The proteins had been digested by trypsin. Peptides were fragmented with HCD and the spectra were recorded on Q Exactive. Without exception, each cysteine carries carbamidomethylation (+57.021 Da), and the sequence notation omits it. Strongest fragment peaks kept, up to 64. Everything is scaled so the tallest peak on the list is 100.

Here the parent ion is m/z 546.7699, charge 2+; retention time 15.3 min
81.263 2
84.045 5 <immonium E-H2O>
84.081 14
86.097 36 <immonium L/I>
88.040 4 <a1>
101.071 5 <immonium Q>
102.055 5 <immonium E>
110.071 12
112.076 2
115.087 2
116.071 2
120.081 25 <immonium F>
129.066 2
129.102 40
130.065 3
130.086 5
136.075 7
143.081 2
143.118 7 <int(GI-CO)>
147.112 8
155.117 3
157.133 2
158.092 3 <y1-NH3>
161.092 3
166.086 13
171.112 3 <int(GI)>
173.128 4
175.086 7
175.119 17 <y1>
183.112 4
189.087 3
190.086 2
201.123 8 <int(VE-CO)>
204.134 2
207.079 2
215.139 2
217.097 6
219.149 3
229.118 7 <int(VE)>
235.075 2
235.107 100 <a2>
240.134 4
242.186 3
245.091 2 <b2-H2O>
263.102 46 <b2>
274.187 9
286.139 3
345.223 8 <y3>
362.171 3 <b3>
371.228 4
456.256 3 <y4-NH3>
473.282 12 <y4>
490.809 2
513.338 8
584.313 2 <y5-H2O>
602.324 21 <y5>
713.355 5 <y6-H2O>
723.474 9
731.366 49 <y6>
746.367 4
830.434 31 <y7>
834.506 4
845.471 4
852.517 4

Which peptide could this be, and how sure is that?
DFVEEQGIR, 0.99

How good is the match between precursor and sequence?
Using the theoretical m/z of 546.7696, one obtains an error of +0.5 ppm.